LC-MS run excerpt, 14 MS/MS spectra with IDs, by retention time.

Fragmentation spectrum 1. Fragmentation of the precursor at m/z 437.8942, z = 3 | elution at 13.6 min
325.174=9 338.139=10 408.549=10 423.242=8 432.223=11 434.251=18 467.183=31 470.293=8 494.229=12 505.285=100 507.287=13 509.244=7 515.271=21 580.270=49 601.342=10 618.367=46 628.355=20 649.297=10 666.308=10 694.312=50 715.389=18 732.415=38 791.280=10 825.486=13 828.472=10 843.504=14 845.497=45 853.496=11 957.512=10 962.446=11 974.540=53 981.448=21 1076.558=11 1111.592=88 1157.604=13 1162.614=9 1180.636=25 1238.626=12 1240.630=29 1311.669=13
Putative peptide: AEHELNLARKM
Conf.: very high, 99%
Precursor error: -12.0 ppm
Bond coverage: 9 of 10
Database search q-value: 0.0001
Measured neutral mass: 1310.661 Da
Residues whose order the peaks leave open: R9-K10
Marked peaks:
325.174=9[unassigned] 338.139=10[b3] 408.549=10[unassigned] 423.242=8[y7++] 432.223=11[precursor-NH3+++] 434.251=18[y3] 467.183=31[b4] 470.293=8[unassigned] 494.229=12[internal HELN] 505.285=100[y4] 507.287=13[unassigned] 509.244=7[b9-NH3++] 515.271=21[unassigned] 580.270=49[b5] 601.342=10[y5-NH3] 618.367=46[y5] 628.355=20[unassigned] 649.297=10[unassigned] 666.308=10[a6] 694.312=50[b6] 715.389=18[y6-NH3] 732.415=38[y6] 791.280=10[unassigned] 825.486=13[unassigned] 828.472=10[y7-NH3] 843.504=14[unassigned] 845.497=45[y7] 853.496=11[unassigned] 957.512=10[y8-NH3] 962.446=11[unassigned] 974.540=53[y8] 981.448=21[unassigned] 1076.558=11[unassigned] 1111.592=88[y9] 1157.604=13[unassigned] 1162.614=9[b10] 1180.636=25[unassigned] 1238.626=12[unassigned] 1240.630=29[y10] 1311.669=13[precursor]

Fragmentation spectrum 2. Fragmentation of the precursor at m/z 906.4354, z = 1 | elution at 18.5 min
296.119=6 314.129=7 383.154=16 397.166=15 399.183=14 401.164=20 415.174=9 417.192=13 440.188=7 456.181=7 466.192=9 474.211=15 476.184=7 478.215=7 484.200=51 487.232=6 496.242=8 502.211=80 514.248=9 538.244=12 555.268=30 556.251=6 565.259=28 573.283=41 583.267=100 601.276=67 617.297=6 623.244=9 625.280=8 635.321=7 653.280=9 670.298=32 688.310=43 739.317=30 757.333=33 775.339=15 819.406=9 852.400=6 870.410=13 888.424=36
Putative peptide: SPSETVSSL
Conf.: very high, 99%
Precursor error: -6.7 ppm
Bond coverage: 7 of 8
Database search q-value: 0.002
Measured neutral mass: 905.428 Da
Residues whose order the peaks leave open: P2-S3
Marked peaks:
296.119=6[internal PSE-H2O] 314.129=7[internal PSE] 383.154=16[b4-H2O] 397.166=15[unassigned] 399.183=14[unassigned] 401.164=20[b4] 415.174=9[internal PSET] 417.192=13[internal SETV] 440.188=7[unassigned] 456.181=7[unassigned] 466.192=9[unassigned] 474.211=15[a5] 476.184=7[unassigned] 478.215=7[unassigned] 484.200=51[b5-H2O] 487.232=6[unassigned] 496.242=8[unassigned] 502.211=80[b5] 514.248=9[internal PSETV] 538.244=12[unassigned] 555.268=30[unassigned] 556.251=6[unassigned] 565.259=28[unassigned] 573.283=41[a6] 583.267=100[b6-H2O] 601.276=67[b6] 617.297=6[unassigned] 623.244=9[unassigned] 625.280=8[unassigned] 635.321=7[y6] 653.280=9[unassigned] 670.298=32[b7-H2O] 688.310=43[b7] 739.317=30[unassigned] 757.333=33[b8-H2O] 775.339=15[b8] 819.406=9[y8] 852.400=6[unassigned] 870.410=13[unassigned] 888.424=36[precursor-H2O]

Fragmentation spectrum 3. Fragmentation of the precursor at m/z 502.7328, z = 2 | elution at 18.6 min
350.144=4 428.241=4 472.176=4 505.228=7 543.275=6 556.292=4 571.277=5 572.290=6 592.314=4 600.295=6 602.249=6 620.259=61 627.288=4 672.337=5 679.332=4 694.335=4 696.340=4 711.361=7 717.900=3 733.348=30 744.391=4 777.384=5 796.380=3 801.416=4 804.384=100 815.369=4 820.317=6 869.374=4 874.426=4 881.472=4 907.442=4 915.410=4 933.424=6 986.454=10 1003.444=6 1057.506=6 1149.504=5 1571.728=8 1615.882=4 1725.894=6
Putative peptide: AEALDKDGW
Conf.: very high, 99%
Precursor error: -10.0 ppm
Bond coverage: 5 of 8
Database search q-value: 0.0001
Measured neutral mass: 1003.451 Da
Residues whose order the peaks leave open: K6-W9
Marked peaks:
350.144=4[unassigned] 428.241=4[internal ALDK] 472.176=4[unassigned] 505.228=7[y4] 543.275=6[unassigned] 556.292=4[unassigned] 571.277=5[unassigned] 572.290=6[unassigned] 592.314=4[unassigned] 600.295=6[unassigned] 602.249=6[y5-H2O] 620.259=61[y5] 627.288=4[unassigned] 672.337=5[unassigned] 679.332=4[unassigned] 694.335=4[unassigned] 696.340=4[unassigned] 711.361=7[unassigned] 717.900=3[unassigned] 733.348=30[y6] 744.391=4[unassigned] 777.384=5[unassigned] 796.380=3[unassigned] 801.416=4[unassigned] 804.384=100[y7] 815.369=4[unassigned] 820.317=6[unassigned] 869.374=4[unassigned] 874.426=4[unassigned] 881.472=4[unassigned] 907.442=4[unassigned] 915.410=4[y8-H2O] 933.424=6[y8] 986.454=10[unassigned] 1003.444=6[unassigned] 1057.506=6[unassigned] 1149.504=5[unassigned] 1571.728=8[unassigned] 1615.882=4[unassigned] 1725.894=6[unassigned]

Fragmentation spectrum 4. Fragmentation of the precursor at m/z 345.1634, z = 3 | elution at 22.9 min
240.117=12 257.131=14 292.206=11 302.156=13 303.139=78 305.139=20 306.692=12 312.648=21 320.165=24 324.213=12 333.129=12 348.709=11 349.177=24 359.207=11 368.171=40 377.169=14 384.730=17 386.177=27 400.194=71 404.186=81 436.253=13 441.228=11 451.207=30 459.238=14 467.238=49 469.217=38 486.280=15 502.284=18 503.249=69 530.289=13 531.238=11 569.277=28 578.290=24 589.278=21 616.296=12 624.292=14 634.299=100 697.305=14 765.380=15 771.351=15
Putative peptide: YVHMVTHF
Conf.: very high, 99%
Precursor error: -16.2 ppm
Bond coverage: 5 of 7
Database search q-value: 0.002
Measured neutral mass: 1032.468 Da
Residues whose order the peaks leave open: Y1-V2, H7-F8
Marked peaks:
240.117=12[unassigned] 257.131=14[unassigned] 292.206=11[unassigned] 302.156=13[unassigned] 303.139=78[y2] 305.139=20[unassigned] 306.692=12[unassigned] 312.648=21[unassigned] 320.165=24[unassigned] 324.213=12[unassigned] 333.129=12[unassigned] 348.709=11[unassigned] 349.177=24[unassigned] 359.207=11[unassigned] 368.171=40[internal VHM] 377.169=14[y6-H2O++] 384.730=17[unassigned] 386.177=27[y6++] 400.194=71[b3] 404.186=81[y3] 436.253=13[unassigned] 441.228=11[unassigned] 451.207=30[unassigned] 459.238=14[unassigned] 467.238=49[internal VHMV] 469.217=38[internal HMVT] 486.280=15[unassigned] 502.284=18[unassigned] 503.249=69[y4] 530.289=13[unassigned] 531.238=11[b4] 569.277=28[unassigned] 578.290=24[unassigned] 589.278=21[unassigned] 616.296=12[y5-H2O] 624.292=14[unassigned] 634.299=100[y5] 697.305=14[unassigned] 765.380=15[unassigned] 771.351=15[y6]

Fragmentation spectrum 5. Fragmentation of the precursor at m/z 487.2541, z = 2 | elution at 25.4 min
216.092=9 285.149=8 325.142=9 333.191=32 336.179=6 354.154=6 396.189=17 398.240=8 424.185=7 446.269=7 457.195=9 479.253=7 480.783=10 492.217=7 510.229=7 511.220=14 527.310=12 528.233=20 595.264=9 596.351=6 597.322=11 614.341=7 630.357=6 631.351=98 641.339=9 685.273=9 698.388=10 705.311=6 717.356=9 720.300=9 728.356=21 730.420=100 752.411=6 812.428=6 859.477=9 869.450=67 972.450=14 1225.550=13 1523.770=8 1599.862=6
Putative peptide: NEVNAIKW
Conf.: very high, 99%
Precursor error: -9.5 ppm
Bond coverage: 6 of 7
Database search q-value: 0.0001
Measured neutral mass: 972.494 Da
Residues whose order the peaks leave open: K7-W8
Marked peaks:
216.092=9[a2] 285.149=8[internal VNA] 325.142=9[b3-H2O] 333.191=32[y2] 336.179=6[unassigned] 354.154=6[unassigned] 396.189=17[unassigned] 398.240=8[internal VNAI] 424.185=7[unassigned] 446.269=7[y3] 457.195=9[b4] 479.253=7[unassigned] 480.783=10[unassigned] 492.217=7[unassigned] 510.229=7[b5-H2O] 511.220=14[b5-NH3] 527.310=12[unassigned] 528.233=20[b5] 595.264=9[unassigned] 596.351=6[unassigned] 597.322=11[unassigned] 614.341=7[y5-NH3] 630.357=6[unassigned] 631.351=98[y5] 641.339=9[b6] 685.273=9[unassigned] 698.388=10[unassigned] 705.311=6[unassigned] 717.356=9[unassigned] 720.300=9[unassigned] 728.356=21[unassigned] 730.420=100[y6] 752.411=6[b7-NH3] 812.428=6[unassigned] 859.477=9[y7] 869.450=67[unassigned] 972.450=14[unassigned] 1225.550=13[unassigned] 1523.770=8[unassigned] 1599.862=6[unassigned]

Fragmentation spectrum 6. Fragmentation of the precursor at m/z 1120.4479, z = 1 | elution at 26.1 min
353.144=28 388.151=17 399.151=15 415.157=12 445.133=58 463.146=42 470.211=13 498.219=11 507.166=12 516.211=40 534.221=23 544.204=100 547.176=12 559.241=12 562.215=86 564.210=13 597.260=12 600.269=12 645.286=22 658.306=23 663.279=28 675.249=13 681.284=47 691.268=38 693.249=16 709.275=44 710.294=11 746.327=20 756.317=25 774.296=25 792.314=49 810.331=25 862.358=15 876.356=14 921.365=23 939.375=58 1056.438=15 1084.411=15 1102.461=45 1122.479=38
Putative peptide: EEGM(+15.99)VFTEY
Conf.: very high, 99%
Precursor error: -2.2 ppm
Bond coverage: 6 of 8
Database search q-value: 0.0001
Measured neutral mass: 1119.441 Da
Residues whose order the peaks leave open: G3-M4
Marked peaks:
353.144=28[unassigned] 388.151=17[unassigned] 399.151=15[b4-CH4SO] 415.157=12[unassigned] 445.133=58[b4-H2O] 463.146=42[b4] 470.211=13[unassigned] 498.219=11[b5-CH4SO] 507.166=12[unassigned] 516.211=40[unassigned] 534.221=23[a5] 544.204=100[b5-H2O] 547.176=12[unassigned] 559.241=12[y4] 562.215=86[b5] 564.210=13[unassigned] 597.260=12[unassigned] 600.269=12[unassigned] 645.286=22[b6-CH4SO] 658.306=23[y5] 663.279=28[unassigned] 675.249=13[unassigned] 681.284=47[a6] 691.268=38[b6-H2O] 693.249=16[unassigned] 709.275=44[b6] 710.294=11[unassigned] 746.327=20[b7-CH4SO] 756.317=25[unassigned] 774.296=25[unassigned] 792.314=49[b7-H2O] 810.331=25[b7] 862.358=15[y7] 876.356=14[unassigned] 921.365=23[b8-H2O] 939.375=58[b8] 1056.438=15[precursor-CH4SO] 1084.411=15[unassigned] 1102.461=45[unassigned] 1122.479=38[unassigned]

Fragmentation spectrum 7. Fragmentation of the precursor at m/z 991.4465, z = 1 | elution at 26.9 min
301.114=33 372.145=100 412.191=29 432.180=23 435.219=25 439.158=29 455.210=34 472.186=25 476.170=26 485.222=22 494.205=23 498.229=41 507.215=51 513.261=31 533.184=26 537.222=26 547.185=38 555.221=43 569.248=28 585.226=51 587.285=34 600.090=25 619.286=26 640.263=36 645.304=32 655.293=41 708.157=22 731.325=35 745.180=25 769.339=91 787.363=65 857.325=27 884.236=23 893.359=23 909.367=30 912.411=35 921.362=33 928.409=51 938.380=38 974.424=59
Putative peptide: NEGALTSNW
Conf.: very high, 99%
Precursor error: -1.5 ppm
Bond coverage: 4 of 8
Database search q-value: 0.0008
Measured neutral mass: 990.439 Da
Residues whose order the peaks leave open: N1-G3, T6-N8
Marked peaks:
301.114=33[b3] 372.145=100[b4] 412.191=29[unassigned] 432.180=23[unassigned] 435.219=25[unassigned] 439.158=29[unassigned] 455.210=34[unassigned] 472.186=25[unassigned] 476.170=26[unassigned] 485.222=22[b5] 494.205=23[unassigned] 498.229=41[unassigned] 507.215=51[y4] 513.261=31[unassigned] 533.184=26[unassigned] 537.222=26[unassigned] 547.185=38[unassigned] 555.221=43[unassigned] 569.248=28[b6-NH3] 585.226=51[unassigned] 587.285=34[unassigned] 600.090=25[unassigned] 619.286=26[unassigned] 640.263=36[unassigned] 645.304=32[unassigned] 655.293=41[b7-H2O] 708.157=22[unassigned] 731.325=35[y7-NH3] 745.180=25[unassigned] 769.339=91[b8-H2O] 787.363=65[b8] 857.325=27[unassigned] 884.236=23[unassigned] 893.359=23[unassigned] 909.367=30[unassigned] 912.411=35[unassigned] 921.362=33[unassigned] 928.409=51[unassigned] 938.380=38[unassigned] 974.424=59[precursor-NH3]

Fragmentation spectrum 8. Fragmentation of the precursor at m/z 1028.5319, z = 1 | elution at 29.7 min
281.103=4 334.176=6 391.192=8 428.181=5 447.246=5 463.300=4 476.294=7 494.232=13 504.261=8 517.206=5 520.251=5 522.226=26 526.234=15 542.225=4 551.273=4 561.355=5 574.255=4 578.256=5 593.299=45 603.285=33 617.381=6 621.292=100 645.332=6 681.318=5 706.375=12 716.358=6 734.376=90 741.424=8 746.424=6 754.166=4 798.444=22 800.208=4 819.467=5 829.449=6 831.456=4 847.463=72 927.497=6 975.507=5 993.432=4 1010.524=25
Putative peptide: TEGPHVLLY
Conf.: very high, 99%
Precursor error: -9.0 ppm
Bond coverage: 6 of 8
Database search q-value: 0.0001
Measured neutral mass: 1027.525 Da
Residues whose order the peaks leave open: T1-E2, P4-H5
Marked peaks:
281.103=4[unassigned] 334.176=6[unassigned] 391.192=8[unassigned] 428.181=5[unassigned] 447.246=5[unassigned] 463.300=4[internal HVLL] 476.294=7[unassigned] 494.232=13[a5] 504.261=8[unassigned] 517.206=5[unassigned] 520.251=5[unassigned] 522.226=26[b5] 526.234=15[unassigned] 542.225=4[unassigned] 551.273=4[unassigned] 561.355=5[unassigned] 574.255=4[unassigned] 578.256=5[unassigned] 593.299=45[a6] 603.285=33[b6-H2O] 617.381=6[unassigned] 621.292=100[b6] 645.332=6[unassigned] 681.318=5[unassigned] 706.375=12[a7] 716.358=6[unassigned] 734.376=90[b7] 741.424=8[y6] 746.424=6[unassigned] 754.166=4[unassigned] 798.444=22[y7] 800.208=4[unassigned] 819.467=5[a8] 829.449=6[b8-H2O] 831.456=4[unassigned] 847.463=72[b8] 927.497=6[unassigned] 975.507=5[unassigned] 993.432=4[unassigned] 1010.524=25[precursor-H2O]

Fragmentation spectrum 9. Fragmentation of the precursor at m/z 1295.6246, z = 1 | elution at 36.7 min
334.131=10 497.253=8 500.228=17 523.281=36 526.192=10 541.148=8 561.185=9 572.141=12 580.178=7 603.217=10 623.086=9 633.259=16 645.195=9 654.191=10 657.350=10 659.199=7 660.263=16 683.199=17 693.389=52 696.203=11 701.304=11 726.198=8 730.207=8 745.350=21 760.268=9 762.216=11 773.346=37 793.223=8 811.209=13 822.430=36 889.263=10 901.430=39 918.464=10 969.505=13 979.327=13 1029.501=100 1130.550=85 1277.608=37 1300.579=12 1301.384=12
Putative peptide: YYFEGIKQTF
Conf.: very high, 99%
Precursor error: -4.7 ppm
Bond coverage: 8 of 9
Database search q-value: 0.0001
Measured neutral mass: 1294.617 Da
Residues whose order the peaks leave open: none
Marked peaks:
334.131=10[unassigned] 497.253=8[unassigned] 500.228=17[unassigned] 523.281=36[y4] 526.192=10[unassigned] 541.148=8[unassigned] 561.185=9[unassigned] 572.141=12[unassigned] 580.178=7[unassigned] 603.217=10[unassigned] 623.086=9[unassigned] 633.259=16[unassigned] 645.195=9[unassigned] 654.191=10[unassigned] 657.350=10[unassigned] 659.199=7[unassigned] 660.263=16[b5] 683.199=17[unassigned] 693.389=52[y6] 696.203=11[unassigned] 701.304=11[unassigned] 726.198=8[unassigned] 730.207=8[unassigned] 745.350=21[a6] 760.268=9[unassigned] 762.216=11[unassigned] 773.346=37[b6] 793.223=8[unassigned] 811.209=13[unassigned] 822.430=36[y7] 889.263=10[unassigned] 901.430=39[b7] 918.464=10[unassigned] 969.505=13[y8] 979.327=13[unassigned] 1029.501=100[b8] 1130.550=85[b9] 1277.608=37[precursor-H2O] 1300.579=12[unassigned] 1301.384=12[unassigned]

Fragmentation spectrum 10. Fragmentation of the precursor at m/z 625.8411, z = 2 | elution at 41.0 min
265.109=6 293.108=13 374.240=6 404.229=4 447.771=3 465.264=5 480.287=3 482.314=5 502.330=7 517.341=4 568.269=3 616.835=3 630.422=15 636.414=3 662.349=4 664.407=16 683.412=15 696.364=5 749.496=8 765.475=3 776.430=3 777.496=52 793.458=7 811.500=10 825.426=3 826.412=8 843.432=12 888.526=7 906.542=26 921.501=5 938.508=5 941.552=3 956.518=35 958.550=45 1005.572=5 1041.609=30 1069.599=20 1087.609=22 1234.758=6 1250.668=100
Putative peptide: YEFKKFLLY
Conf.: very high, 99%
Precursor error: -5.6 ppm
Bond coverage: 8 of 8
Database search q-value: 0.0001
Measured neutral mass: 1249.668 Da
Residues whose order the peaks leave open: none
Marked peaks:
265.109=6[unassigned] 293.108=13[b2] 374.240=6[internal FLL] 404.229=4[unassigned] 447.771=3[unassigned] 465.264=5[unassigned] 480.287=3[unassigned] 482.314=5[unassigned] 502.330=7[internal KFLL] 517.341=4[internal KKFL] 568.269=3[b4] 616.835=3[precursor-H2O++] 630.422=15[unassigned] 636.414=3[unassigned] 662.349=4[unassigned] 664.407=16[unassigned] 683.412=15[y5] 696.364=5[b5] 749.496=8[unassigned] 765.475=3[unassigned] 776.430=3[unassigned] 777.496=52[unassigned] 793.458=7[unassigned] 811.500=10[y6] 825.426=3[b6-H2O] 826.412=8[b6-NH3] 843.432=12[b6] 888.526=7[unassigned] 906.542=26[unassigned] 921.501=5[unassigned] 938.508=5[b7-H2O] 941.552=3[y7-NH3] 956.518=35[b7] 958.550=45[unassigned] 1005.572=5[unassigned] 1041.609=30[a8] 1069.599=20[b8] 1087.609=22[y8] 1234.758=6[unassigned] 1250.668=100[precursor]

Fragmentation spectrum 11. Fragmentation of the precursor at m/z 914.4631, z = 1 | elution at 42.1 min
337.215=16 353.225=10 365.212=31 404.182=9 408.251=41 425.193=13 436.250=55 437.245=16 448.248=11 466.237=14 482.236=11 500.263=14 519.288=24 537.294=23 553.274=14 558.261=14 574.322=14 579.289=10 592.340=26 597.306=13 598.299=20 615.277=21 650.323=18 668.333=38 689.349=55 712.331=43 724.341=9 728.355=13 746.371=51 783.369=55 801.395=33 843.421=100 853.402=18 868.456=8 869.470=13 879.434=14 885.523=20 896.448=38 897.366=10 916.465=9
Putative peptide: APGPITMDL
Conf.: very high, 99%
Precursor error: -2.3 ppm
Bond coverage: 7 of 8
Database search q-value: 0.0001
Measured neutral mass: 913.456 Da
Residues whose order the peaks leave open: P4-I5
Marked peaks:
337.215=16[unassigned] 353.225=10[unassigned] 365.212=31[internal PGPI] 404.182=9[unassigned] 408.251=41[a5] 425.193=13[unassigned] 436.250=55[b5] 437.245=16[unassigned] 448.248=11[unassigned] 466.237=14[unassigned] 482.236=11[unassigned] 500.263=14[unassigned] 519.288=24[b6-H2O] 537.294=23[b6] 553.274=14[unassigned] 558.261=14[internal PITMD] 574.322=14[unassigned] 579.289=10[unassigned] 592.340=26[unassigned] 597.306=13[internal PGPITM] 598.299=20[unassigned] 615.277=21[unassigned] 650.323=18[b7-H2O] 668.333=38[b7] 689.349=55[y6] 712.331=43[unassigned] 724.341=9[unassigned] 728.355=13[y7-H2O] 746.371=51[y7] 783.369=55[b8] 801.395=33[unassigned] 843.421=100[y8] 853.402=18[unassigned] 868.456=8[unassigned] 869.470=13[unassigned] 879.434=14[unassigned] 885.523=20[unassigned] 896.448=38[precursor-H2O] 897.366=10[unassigned] 916.465=9[unassigned]

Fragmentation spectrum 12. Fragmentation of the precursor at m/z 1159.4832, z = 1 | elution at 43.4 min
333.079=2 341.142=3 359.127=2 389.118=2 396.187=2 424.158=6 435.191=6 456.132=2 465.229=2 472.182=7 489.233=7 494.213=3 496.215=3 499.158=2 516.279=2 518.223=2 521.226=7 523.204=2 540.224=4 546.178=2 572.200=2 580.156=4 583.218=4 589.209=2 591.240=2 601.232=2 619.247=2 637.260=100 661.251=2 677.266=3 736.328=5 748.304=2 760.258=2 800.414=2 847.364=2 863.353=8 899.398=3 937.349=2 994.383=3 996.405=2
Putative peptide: MEYVPGGEMF
Conf.: very high, 99%
Precursor error: +2.9 ppm
Bond coverage: 7 of 9
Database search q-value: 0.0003
Measured neutral mass: 1158.476 Da
Residues whose order the peaks leave open: M1-E2, G7-E8
Marked peaks:
333.079=2[unassigned] 341.142=3[internal PGGE] 359.127=2[unassigned] 389.118=2[unassigned] 396.187=2[unassigned] 424.158=6[b3] 435.191=6[unassigned] 456.132=2[unassigned] 465.229=2[unassigned] 472.182=7[internal PGGEM] 489.233=7[internal EYVP] 494.213=3[unassigned] 496.215=3[unassigned] 499.158=2[unassigned] 516.279=2[unassigned] 518.223=2[unassigned] 521.226=7[unassigned] 523.204=2[b4] 540.224=4[y5] 546.178=2[unassigned] 572.200=2[unassigned] 580.156=4[unassigned] 583.218=4[unassigned] 589.209=2[unassigned] 591.240=2[unassigned] 601.232=2[unassigned] 619.247=2[y6-H2O] 637.260=100[y6] 661.251=2[unassigned] 677.266=3[b6] 736.328=5[y7] 748.304=2[unassigned] 760.258=2[unassigned] 800.414=2[unassigned] 847.364=2[unassigned] 863.353=8[b8] 899.398=3[y8] 937.349=2[unassigned] 994.383=3[b9] 996.405=2[unassigned]

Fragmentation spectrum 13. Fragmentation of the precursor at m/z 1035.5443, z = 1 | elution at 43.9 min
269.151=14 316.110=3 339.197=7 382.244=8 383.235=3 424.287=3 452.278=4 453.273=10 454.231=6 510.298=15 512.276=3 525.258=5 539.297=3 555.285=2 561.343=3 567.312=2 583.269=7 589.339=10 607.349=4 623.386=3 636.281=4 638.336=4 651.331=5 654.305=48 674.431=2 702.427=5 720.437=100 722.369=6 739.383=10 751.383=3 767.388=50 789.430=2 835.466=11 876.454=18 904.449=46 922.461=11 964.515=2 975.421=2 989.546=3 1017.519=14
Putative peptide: AEDPLGAIHL
Conf.: very high, 99%
Precursor error: -2.5 ppm
Bond coverage: 9 of 9
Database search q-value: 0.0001
Measured neutral mass: 1034.537 Da
Residues whose order the peaks leave open: none
Marked peaks:
269.151=14[unassigned] 316.110=3[b3] 339.197=7[internal PLGA] 382.244=8[y3] 383.235=3[unassigned] 424.287=3[unassigned] 452.278=4[internal PLGAI] 453.273=10[y4] 454.231=6[unassigned] 510.298=15[y5] 512.276=3[unassigned] 525.258=5[unassigned] 539.297=3[unassigned] 555.285=2[unassigned] 561.343=3[unassigned] 567.312=2[unassigned] 583.269=7[b6] 589.339=10[internal PLGAIH] 607.349=4[unassigned] 623.386=3[y6] 636.281=4[unassigned] 638.336=4[unassigned] 651.331=5[unassigned] 654.305=48[b7] 674.431=2[unassigned] 702.427=5[unassigned] 720.437=100[y7] 722.369=6[unassigned] 739.383=10[unassigned] 751.383=3[unassigned] 767.388=50[b8] 789.430=2[unassigned] 835.466=11[y8] 876.454=18[a9] 904.449=46[b9] 922.461=11[unassigned] 964.515=2[y9] 975.421=2[unassigned] 989.546=3[unassigned] 1017.519=14[precursor-H2O]

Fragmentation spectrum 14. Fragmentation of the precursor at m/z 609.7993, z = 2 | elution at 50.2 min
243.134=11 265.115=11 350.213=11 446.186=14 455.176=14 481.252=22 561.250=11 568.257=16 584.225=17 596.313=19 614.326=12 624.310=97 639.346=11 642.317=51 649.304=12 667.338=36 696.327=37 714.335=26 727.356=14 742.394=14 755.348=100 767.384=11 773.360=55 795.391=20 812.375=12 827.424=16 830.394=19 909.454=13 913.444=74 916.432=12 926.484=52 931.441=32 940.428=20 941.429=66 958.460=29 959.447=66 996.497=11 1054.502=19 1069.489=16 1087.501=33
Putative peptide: EYVLHMWQI
Conf.: very high, 99%
Precursor error: -5.1 ppm
Bond coverage: 7 of 8
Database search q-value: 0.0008
Measured neutral mass: 1217.584 Da
Residues whose order the peaks leave open: E1-Y2
Marked peaks:
243.134=11[y2-NH3] 265.115=11[a2] 350.213=11[internal VLH] 446.186=14[internal MWQ] 455.176=14[internal HMW] 481.252=22[internal VLHM] 561.250=11[unassigned] 568.257=16[unassigned] 584.225=17[unassigned] 596.313=19[unassigned] 614.326=12[a5] 624.310=97[b5-H2O] 639.346=11[unassigned] 642.317=51[b5] 649.304=12[unassigned] 667.338=36[unassigned] 696.327=37[unassigned] 714.335=26[y5] 727.356=14[unassigned] 742.394=14[unassigned] 755.348=100[b6-H2O] 767.384=11[unassigned] 773.360=55[b6] 795.391=20[unassigned] 812.375=12[unassigned] 827.424=16[y6] 830.394=19[unassigned] 909.454=13[y7-NH3] 913.444=74[unassigned] 916.432=12[unassigned] 926.484=52[y7] 931.441=32[a7] 940.428=20[unassigned] 941.429=66[b7-H2O] 958.460=29[unassigned] 959.447=66[b7] 996.497=11[unassigned] 1054.502=19[unassigned] 1069.489=16[b8-H2O] 1087.501=33[b8]

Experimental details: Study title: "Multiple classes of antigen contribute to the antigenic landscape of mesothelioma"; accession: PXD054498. Source organism: Homo sapiens. Pleural effusion cells lysed; HLA class I complexes immunoprecipitated with W6/32 on Protein A resin, eluted with 10% acetic acid, filtered through a 5 kDa cutoff; Evosep One Whisper 20 SPD, timsTOF Pro 2 DDA with iRT peptides. The sample: material: pleural effusion cells; clinical group: epithelioid malignant pleural mesothelioma; extract: HLA class I peptides (W6/32 immunoprecipitation). No protease was added before measurement. Analysis was carried out on Bruker Daltonics timsTOF series.